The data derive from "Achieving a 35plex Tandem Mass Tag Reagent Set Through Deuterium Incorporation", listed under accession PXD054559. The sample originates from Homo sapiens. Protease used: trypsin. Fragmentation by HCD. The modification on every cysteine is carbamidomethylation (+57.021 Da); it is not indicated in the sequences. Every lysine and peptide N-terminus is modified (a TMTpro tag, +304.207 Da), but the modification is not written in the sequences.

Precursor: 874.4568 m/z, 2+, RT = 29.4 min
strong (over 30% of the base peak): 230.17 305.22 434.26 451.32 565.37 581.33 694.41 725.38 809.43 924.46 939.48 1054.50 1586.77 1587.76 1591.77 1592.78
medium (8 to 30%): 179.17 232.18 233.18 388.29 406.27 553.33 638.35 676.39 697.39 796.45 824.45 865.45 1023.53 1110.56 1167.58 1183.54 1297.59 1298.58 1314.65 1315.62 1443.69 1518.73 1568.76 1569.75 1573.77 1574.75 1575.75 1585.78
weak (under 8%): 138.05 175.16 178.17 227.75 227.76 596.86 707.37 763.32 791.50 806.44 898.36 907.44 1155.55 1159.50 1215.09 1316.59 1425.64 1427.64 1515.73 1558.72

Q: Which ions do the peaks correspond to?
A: 305.22 (intact tag), 406.27 (a1+), 434.26 (b1+), 451.32 (y1+), 553.33 (a2+), 565.37 (y2+), 581.33 (b2+), 638.35 (b3+), 676.39 (y3-H2O+), 694.41 (y3+), 697.39 (a4+), 707.37 (b4-H2O+), 725.38 (b4+), 796.45 (a5+), 806.44 (b5-H2O+), 809.43 (y4+), 824.45 (b5+), 865.45 (p-H2O++), 907.44 (y5-NH3+), 924.46 (y5+), 939.48 (b6+), 1023.53 (y6+), 1054.50 (b7+), 1110.56 (y7+), 1155.55 (a8+), 1167.58 (y8+), 1183.54 (b8+), 1297.59 (b9+), 1314.65 (y9+)

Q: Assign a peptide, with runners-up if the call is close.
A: EFGSVDDENK (0.99)